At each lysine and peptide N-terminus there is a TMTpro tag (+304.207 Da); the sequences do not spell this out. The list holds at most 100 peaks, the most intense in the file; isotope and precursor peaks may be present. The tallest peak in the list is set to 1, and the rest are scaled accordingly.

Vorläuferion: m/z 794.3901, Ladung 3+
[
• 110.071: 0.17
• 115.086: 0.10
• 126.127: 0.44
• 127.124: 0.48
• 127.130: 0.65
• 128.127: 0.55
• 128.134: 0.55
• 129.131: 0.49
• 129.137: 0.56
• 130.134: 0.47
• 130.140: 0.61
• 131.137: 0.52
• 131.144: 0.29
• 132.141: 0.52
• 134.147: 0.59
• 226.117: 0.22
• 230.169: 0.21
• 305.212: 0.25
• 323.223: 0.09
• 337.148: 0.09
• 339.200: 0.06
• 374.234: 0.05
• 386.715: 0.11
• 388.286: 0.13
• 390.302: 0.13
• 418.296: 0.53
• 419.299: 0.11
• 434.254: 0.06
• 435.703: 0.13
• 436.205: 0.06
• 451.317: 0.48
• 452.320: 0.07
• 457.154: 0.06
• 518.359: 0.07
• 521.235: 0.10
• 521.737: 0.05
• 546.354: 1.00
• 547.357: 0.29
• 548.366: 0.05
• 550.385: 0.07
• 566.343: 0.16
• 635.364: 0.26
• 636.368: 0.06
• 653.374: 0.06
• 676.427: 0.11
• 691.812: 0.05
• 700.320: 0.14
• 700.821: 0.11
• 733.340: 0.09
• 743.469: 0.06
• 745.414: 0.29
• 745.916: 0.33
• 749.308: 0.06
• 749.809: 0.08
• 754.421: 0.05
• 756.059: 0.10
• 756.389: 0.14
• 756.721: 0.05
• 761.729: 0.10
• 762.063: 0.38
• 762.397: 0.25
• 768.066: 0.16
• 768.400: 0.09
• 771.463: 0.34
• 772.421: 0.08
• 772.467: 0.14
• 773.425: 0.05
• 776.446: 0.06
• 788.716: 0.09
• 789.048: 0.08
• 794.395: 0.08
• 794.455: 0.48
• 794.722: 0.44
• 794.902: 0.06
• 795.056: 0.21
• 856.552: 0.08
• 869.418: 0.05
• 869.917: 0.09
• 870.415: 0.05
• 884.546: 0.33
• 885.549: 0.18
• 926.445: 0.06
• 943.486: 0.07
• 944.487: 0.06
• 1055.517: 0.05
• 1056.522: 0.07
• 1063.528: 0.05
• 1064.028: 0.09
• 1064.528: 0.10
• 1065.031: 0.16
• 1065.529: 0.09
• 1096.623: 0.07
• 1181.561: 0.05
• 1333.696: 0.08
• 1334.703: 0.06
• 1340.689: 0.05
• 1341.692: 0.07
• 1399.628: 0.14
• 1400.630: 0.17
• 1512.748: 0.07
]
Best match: IQPQLPDEDGNHS[Phospho]DK
Confidence in the match: confident
Mods: phosphorylation on S13
Calculated mass: 2380.1557 Da
Explained intensity: 73%
Cleavages seen: 10 of 14
Fragment annotation:
mz,ion
451.317,y1
566.343,y2
733.340,y3
435.703,y4++
521.235,y6++
749.308,y10++
418.296,b1
546.354,b2
771.463,b4
884.546,b5
1096.623,b7
1340.689,b9
635.364,y3-H3PO4
772.421,y4-H3PO4
386.715,y4-H3PO4++
943.486,y6-H3PO4
1399.628,y10-H3PO4
700.320,y10-H3PO4++
869.418,y13-H3PO4++
390.302,a1
518.359,a2
743.469,a4
856.552,a5
761.729,precursor-H3PO4+++
788.716,precursor-NH3+++
226.117,int QP
339.200,int PQL
457.154,int PDED
110.071,imm. H
305.212,intact tag
126.127,tag reporter
127.124,tag reporter
127.130,tag reporter
128.127,tag reporter
128.134,tag reporter
129.131,tag reporter
129.137,tag reporter
130.134,tag reporter
130.140,tag reporter
131.137,tag reporter
131.144,tag reporter
132.141,tag reporter
134.147,tag reporter
419.299,b1 13C
436.205,y4++ 13C
452.320,y1 13C
521.737,y6++ 13C
547.357,b2 13C
636.368,y3-H3PO4 13C
700.821,y10-H3PO4++ 13C
749.809,y10++ 13C
772.467,b4 13C
773.425,y4-H3PO4 13C
789.048,precursor-NH3+++ 13C
869.917,y13-H3PO4++ 13C
870.415,y13-H3PO4++ 13C2
885.549,b5 13C
944.487,y6-H3PO4 13C
1341.692,b9 13C
1400.630,y10-H3PO4 13C

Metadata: Recorded for this sample: fraction: 5. The proteins underwent trypsin digestion. Fragmentation by HCD.